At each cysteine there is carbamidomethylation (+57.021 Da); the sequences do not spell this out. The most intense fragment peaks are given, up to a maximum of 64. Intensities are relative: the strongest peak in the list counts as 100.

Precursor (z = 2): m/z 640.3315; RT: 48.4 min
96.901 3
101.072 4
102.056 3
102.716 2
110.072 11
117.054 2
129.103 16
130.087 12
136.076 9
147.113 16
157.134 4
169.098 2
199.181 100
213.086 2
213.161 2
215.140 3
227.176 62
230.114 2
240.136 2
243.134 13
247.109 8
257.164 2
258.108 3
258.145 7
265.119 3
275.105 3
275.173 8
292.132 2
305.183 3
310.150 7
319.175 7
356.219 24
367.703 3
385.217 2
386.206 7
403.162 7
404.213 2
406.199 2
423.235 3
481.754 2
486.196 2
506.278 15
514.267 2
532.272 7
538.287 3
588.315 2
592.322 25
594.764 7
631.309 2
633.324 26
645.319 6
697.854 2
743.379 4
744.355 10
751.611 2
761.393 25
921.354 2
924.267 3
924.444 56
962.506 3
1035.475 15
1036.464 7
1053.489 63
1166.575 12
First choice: ILEYQTQQ[+0.9840]QK (prob. 0.70); else ILEYQTQ[+0.9840]QQK (prob. 0.30)
Protein match: Peroxisomal acyl-coenzyme A oxidase 2 (Acox2, Q9QXD1); Taxon: Mus musculus
Assigned peaks for the leading candidate: 101.072 [imm Q] | 102.056 [imm E] | 129.103 [y1-H2O] | 130.087 [y1-NH3] | 136.076 [imm Y] | 147.113 [y1] | 199.181 [a2] | 215.140 [int. LE-CO] | 227.176 [b2] | 230.114 [int. QT] | 243.134 [int. LE] | 258.108 [int. QQ[+0.9840]] | 258.145 [y2-NH3] | 275.173 [y2] | 292.132 [int. YQ] | 356.219 [b3] | 386.206 [y3-H2O] | 404.213 [y3] | 406.199 [int. LEY] | 514.267 [y4-H2O] | 532.272 [y4] | 633.324 [y5] | 744.355 [y6-NH3] | 924.444 [y7] | 1035.475 [y8-H2O] | 1036.464 [y8-NH3] | 1053.489 [y8] | 1166.575 [y9]

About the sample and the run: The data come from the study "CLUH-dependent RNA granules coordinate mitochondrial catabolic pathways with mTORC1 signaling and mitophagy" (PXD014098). Species: Mus musculus. Proteins extracted in 4% SDS, acetone precipitated, reduced/alkylated, LysC/trypsin digested, SDB-RPS StageTip desalted; Easy nLC 1000 with 50 cm C18 column, 240 min gradient, Q Exactive Plus DDA top10 HCD; MaxQuant LFQ. The digesting enzyme was trypsin. Fragmentation technique: HCD.